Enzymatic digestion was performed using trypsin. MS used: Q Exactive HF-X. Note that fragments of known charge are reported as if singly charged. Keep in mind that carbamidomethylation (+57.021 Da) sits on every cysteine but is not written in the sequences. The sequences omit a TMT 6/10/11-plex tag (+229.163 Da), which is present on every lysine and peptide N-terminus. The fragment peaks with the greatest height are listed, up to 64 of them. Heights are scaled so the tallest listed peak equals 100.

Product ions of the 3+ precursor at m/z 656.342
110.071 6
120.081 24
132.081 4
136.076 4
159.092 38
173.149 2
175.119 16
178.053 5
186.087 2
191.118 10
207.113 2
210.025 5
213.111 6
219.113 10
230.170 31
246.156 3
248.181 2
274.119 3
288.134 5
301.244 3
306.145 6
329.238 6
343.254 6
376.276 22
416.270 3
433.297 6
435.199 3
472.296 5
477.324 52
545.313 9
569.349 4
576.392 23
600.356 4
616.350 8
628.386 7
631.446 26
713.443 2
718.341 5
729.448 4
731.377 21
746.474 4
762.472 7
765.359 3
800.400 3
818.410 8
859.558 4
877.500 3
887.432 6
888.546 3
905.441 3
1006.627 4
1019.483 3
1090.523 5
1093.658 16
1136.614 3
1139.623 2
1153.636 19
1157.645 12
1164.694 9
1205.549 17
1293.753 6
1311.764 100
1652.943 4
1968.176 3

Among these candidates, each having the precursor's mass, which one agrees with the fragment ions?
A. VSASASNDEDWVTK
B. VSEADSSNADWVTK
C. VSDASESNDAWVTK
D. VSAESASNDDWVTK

B fits best.

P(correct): 0.99
Identified fragments: 477.324 y2+; 159.092 Imm-W; 230.170 cleaved tag; 576.392 y3+; 376.276 y1+; 731.377 b5+; 1205.549 b10+; 545.313 b3+; 818.410 b6+; 616.350 b4+; 762.472 y4+; 887.432 b7-H2O+; 329.238 b1+; 1090.523 b9+; 301.244 a1+; 1019.483 b8+; 800.400 b6-H2O+; 416.270 b2+; 877.500 y5+; 905.441 b7+